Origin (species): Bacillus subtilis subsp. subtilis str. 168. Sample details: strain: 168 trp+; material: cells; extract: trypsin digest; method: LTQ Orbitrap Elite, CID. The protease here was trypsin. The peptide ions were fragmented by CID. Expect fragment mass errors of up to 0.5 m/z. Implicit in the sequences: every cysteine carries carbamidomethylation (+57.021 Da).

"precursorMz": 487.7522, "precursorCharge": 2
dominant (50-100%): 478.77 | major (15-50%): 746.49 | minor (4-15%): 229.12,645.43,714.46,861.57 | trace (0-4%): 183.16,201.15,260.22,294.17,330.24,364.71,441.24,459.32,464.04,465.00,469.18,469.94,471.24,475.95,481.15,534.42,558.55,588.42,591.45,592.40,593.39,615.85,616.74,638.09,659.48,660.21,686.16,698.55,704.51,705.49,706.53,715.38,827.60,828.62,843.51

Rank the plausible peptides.
#1 IDTGFFFK: 99%

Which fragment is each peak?
a2 at 201.15, b2 at 229.12, b3 at 330.24, y3 at 441.24, precursor-H2O++ at 478.77, y5 at 645.43, y6 at 746.49, y7-H2O at 843.51, y7 at 861.57